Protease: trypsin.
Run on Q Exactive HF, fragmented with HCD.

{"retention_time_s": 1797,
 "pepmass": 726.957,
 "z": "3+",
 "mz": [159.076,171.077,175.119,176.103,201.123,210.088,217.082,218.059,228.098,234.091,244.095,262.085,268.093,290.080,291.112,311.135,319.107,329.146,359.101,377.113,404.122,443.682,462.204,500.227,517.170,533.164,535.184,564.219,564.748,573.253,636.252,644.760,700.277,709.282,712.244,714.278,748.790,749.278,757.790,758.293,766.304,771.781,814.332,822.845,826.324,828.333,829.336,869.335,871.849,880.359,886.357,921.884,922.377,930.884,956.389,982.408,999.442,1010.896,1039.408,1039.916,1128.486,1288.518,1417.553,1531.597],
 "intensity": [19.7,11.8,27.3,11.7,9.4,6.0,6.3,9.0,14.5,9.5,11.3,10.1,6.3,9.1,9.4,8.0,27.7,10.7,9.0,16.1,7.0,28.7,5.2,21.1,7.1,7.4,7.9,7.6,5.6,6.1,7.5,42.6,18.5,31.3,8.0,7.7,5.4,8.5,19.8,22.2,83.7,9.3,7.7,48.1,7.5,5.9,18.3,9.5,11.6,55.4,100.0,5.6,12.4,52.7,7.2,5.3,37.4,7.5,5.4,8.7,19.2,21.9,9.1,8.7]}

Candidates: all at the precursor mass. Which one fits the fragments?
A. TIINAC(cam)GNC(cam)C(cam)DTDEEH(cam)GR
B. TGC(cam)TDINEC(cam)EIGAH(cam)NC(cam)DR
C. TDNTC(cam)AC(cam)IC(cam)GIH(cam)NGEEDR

Answer: B
The number of matched b and y ions is 2 for A, 24 for B and 3 for C.

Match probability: 90%
Peaks accounted for: 886.357 [y7]; 766.304 [y12++]; 880.359 [y14++]; 930.884 [y15++]; 822.845 [y13++]; 644.760 [y10++]; 999.442 [y8]; 709.282 [y11++]; 443.682 [y7++]; 319.107 [b3]; 175.119 [y1]; 758.293 [y5]; 1288.518 [y10]; 500.227 [y8++]; 757.790 [y12-NH3++]; 159.076 [b2]; 1128.486 [y9]; 700.277 [y11-H2O++]; 829.336 [y6]; 377.113 [internal-C(cam)TD]; 922.377 [y15-NH3++]; 871.849 [y14-NH3++]; 244.095 [internal-NE]; 262.085 [internal-C(cam)T]; 869.335 [y7-NH3]; 234.091 [internal-C(cam)T-CO]; 291.112 [a3]; 290.080 [internal-EC(cam)]; 1417.553 [y11]; 359.101 [internal-C(cam)TD-H2O]; 218.059 [internal-GC(cam)]; 1039.916 [y17++ iso1]; 1531.597 [y12]; 535.184 [b5]; 814.332 [y13-NH3++]; 564.219 [y4]; 1010.896 [y16++]; 636.252 [y10-NH3++]; 533.164 [internal-NEC(cam)E]; 517.170 [b5-H2O]; 404.122 [internal-NEC(cam)]; 217.082 [internal-TD]; 921.884 [y15-H2O++]; 564.748 [y9++]; 1039.408 [y17++]; 982.408 [y8-NH3]